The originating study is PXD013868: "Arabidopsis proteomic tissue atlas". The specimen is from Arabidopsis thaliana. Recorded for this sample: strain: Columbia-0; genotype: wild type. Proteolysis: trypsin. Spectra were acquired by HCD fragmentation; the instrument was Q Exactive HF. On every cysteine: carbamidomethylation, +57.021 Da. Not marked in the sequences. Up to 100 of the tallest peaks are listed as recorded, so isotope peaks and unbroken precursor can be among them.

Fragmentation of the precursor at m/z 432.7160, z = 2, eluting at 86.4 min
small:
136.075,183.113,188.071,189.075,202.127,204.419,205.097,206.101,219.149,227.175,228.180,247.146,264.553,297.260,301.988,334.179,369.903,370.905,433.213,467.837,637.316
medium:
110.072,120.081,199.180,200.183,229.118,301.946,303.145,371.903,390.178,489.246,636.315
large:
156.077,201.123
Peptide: DLFVSFH
Estimated confidence: 0.99
PTMs: none
Chemical formula: C42H57N9O11
Calculated monoisotopic mass: 863.4178 Da
Mass error: -0.4 ppm
Cleavages seen: 5 of 6
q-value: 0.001
Cleavage: one end was not made by the enzyme
Order not fixed by the main ion series: D1-L2
Labelled peaks: a2 = 201.123, y1 = 156.077, immonium F = 120.081, y3 = 390.178, b2 = 229.118, y5 = 636.315, immonium H = 110.072, y4 = 489.246, y2 = 303.145, int(FV-CO) = 219.149, int(FV) = 247.146, y5 13C = 637.316, a2 13C = 202.127